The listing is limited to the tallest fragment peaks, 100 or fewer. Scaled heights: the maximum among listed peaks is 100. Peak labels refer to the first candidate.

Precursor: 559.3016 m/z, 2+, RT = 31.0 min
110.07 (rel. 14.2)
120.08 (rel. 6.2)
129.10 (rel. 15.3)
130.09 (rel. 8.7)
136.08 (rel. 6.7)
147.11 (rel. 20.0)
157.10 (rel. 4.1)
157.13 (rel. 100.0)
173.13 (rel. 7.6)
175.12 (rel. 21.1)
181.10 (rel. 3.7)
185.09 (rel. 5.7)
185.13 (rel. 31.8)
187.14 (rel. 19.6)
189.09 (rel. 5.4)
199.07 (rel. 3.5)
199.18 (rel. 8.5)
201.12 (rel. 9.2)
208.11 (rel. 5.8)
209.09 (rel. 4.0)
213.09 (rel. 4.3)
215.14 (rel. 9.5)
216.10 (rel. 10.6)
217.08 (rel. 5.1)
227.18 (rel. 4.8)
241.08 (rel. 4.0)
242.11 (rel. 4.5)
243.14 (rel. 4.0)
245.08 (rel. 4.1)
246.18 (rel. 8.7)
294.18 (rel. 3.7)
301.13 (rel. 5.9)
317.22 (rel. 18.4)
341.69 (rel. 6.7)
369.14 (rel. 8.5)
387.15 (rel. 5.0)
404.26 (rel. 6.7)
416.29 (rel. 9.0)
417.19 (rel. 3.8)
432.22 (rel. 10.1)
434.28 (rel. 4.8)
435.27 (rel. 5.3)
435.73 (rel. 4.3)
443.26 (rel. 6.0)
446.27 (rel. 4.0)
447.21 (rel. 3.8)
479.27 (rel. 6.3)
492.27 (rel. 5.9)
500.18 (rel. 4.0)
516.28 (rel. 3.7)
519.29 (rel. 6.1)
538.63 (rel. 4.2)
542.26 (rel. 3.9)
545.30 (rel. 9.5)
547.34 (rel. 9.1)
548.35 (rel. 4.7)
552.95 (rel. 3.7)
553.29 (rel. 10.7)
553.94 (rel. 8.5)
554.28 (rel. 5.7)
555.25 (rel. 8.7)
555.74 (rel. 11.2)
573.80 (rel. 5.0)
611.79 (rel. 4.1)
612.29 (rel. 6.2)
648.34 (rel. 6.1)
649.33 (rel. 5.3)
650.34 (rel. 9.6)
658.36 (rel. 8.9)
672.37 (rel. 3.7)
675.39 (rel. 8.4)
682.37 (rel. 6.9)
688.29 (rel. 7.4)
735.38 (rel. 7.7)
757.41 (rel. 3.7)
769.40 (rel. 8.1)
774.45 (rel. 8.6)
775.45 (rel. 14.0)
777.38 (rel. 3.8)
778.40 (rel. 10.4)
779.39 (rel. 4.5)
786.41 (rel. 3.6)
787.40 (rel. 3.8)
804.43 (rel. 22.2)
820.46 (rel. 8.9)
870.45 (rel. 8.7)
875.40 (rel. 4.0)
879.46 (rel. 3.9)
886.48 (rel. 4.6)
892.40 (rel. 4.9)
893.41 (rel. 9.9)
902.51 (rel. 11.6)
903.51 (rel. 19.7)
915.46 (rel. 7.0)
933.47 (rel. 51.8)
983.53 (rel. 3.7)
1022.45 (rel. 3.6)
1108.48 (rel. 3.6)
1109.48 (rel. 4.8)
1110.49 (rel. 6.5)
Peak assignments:
| m/z | ion |
|---|---|
| 147.11 | y1 |
| 246.18 | y2 |
| 317.22 | y3 |
| 416.29 | y4 |
| 675.39 | y6 |
| 804.43 | y7 |
| 933.47 | y8 |
| 185.13 | b2 |
| 129.10 | y1-18 |
| 130.09 | y1-17 |
| 658.36 | y6-17 |
| 786.41 | y7-18 |
| 787.40 | y7-17 |
| 915.46 | y8-18 |
| 157.13 | a2 |
| 369.14 | internal-EEQ-18 |
| 387.15 | internal-EEQ |
Putative peptide: AIEEQMVAVK
Match confidence: 0.99
Modified residues: none; Formula: C48H84N12O16S; Monoisotopic mass: 1116.5849 Da; Error: +3.4 ppm; Share of listed intensity explained: 37%; Cleavages seen: 7 of 9; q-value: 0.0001; Source protein: RNA cytidine acetyltransferase (Nat10, Q8K224); Organism: Mus musculus; Measured neutral mass: 1116.589 Da
Likely also present: QPLLLSEDEEDTKR (3+, m/z 558.29): y1 175.12, y3 404.26, y4 519.29, y7 892.40, y9 1108.48

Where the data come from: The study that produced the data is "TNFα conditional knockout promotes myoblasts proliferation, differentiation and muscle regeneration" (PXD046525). Organism: Mus musculus. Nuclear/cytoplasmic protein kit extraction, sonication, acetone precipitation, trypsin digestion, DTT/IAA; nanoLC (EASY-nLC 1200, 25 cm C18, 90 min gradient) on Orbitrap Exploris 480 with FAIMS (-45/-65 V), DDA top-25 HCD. Sample details: material: primary myoblasts; genotype: floxed control (Tnf flox); time: 2 days differentiation; extract: nuclear protein fraction. Digested with trypsin. Which instrument and fragmentation? Orbitrap Exploris 480 and HCD.